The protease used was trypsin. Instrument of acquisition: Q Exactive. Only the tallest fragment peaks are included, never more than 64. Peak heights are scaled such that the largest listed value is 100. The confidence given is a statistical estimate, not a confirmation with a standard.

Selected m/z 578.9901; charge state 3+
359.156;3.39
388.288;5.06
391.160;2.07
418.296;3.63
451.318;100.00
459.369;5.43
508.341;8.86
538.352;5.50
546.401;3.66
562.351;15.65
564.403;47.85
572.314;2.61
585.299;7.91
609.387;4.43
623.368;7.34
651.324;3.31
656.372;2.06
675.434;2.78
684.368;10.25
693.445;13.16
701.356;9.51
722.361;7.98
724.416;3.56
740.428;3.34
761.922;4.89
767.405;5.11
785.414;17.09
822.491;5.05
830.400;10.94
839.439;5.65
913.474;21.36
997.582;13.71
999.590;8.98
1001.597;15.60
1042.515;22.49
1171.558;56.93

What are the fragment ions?
451.32  y1 +K(+304.21)
564.40  y2 +I
693.45  y3 +E
822.49  y4 +E
761.92  y10 2+
585.30  b5
684.37  b6 +V
785.41  b7 +T
913.47  b8 +Q
1042.52  b9 +E
1171.56  b10 +E
675.43  y3-H2O
767.41  b7-H2O
656.37  a6
359.16  int(TQE)

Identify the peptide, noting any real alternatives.
(+42.01)-AVESRVTQEEIK(+304.21) (almost certain, 99%)

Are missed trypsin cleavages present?
Total missed: 1 (after R5).

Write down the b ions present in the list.
b5, b6, b7, b8, b9 and b10.